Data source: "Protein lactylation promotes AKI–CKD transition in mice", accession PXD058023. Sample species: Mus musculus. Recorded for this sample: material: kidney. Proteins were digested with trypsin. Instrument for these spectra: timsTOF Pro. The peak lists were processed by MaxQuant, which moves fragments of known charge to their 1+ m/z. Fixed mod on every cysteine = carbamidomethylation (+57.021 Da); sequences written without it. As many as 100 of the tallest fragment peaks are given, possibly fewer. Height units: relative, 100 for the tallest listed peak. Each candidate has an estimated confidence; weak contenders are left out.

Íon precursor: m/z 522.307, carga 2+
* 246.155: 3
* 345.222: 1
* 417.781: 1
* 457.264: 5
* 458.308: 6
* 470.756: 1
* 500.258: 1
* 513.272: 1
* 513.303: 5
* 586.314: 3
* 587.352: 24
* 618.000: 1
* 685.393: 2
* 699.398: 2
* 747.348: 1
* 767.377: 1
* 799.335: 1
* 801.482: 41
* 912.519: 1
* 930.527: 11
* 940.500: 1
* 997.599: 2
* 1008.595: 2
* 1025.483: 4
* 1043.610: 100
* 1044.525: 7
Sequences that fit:
- LEK(+86.04)ELVAR (90%)
Modified residues: hydroxyisobutyrylation on K3
Chemical formula: C46H82N12O15
Bonds covered: 6 of 7
Protein's organism: Mus musculus
Residues the ladder does not order: A7-R8
Peak identities: y2 (246.155), y3 (345.222), b3 (457.264), y4 (458.308), p-H2O^2 (513.303), b4 (586.314), y5 (587.352), b5 (699.398), y6 (801.482), y7-H2O (912.519), y7 (930.527), p (1043.610)